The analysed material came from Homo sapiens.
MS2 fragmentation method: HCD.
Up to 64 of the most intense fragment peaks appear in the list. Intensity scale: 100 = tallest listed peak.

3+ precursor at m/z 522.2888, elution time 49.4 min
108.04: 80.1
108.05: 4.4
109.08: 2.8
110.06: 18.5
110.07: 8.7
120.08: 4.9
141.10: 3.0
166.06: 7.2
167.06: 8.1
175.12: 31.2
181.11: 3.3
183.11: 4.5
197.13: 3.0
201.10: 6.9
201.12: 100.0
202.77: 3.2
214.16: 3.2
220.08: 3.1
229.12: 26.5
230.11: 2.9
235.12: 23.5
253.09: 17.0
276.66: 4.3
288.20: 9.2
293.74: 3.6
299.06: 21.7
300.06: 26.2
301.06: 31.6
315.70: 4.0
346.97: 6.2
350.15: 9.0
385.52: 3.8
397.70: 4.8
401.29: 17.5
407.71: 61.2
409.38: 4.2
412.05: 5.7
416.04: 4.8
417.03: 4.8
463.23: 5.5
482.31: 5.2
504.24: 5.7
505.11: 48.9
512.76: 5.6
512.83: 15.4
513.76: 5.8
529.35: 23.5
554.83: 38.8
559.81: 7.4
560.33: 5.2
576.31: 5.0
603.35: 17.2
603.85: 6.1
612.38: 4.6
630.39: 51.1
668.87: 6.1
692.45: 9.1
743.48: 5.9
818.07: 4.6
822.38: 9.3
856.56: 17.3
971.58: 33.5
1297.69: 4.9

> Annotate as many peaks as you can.
ion	m/z
y1 +R	175.12
y2 +L	288.20
y3 +L	401.29
y4 +Q	529.35
y5 +T	630.39
y5^2+	315.70
y6 +I	743.48
y7 +L	856.56
y8 +D	971.58
y9^2+ +H	554.83
y10^2+ +P	603.35
y11^2+ +M	668.87
b2 +DL	229.12
b7	822.38
y5-H2O	612.38
a2	201.12
int. TQ	230.11
int. PH	235.12
int. HD	253.09
int. PHD	350.15
int. PHDL	463.23
int. PHDLI	576.31
imm. H	110.07

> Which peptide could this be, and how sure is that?
DLMPHDLITQLLR [secure]

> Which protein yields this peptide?
Gamma-tubulin complex component 2 (TUBGCP2, Q9BSJ2), residues 576 to 588.

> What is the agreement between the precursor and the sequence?
Error +0.2 ppm vs. calculated m/z 522.2887.

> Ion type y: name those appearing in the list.
y1, y2, y3, y4, y5, y6, y7, y8, y9, y10 and y11.

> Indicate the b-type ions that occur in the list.
b2 and b7.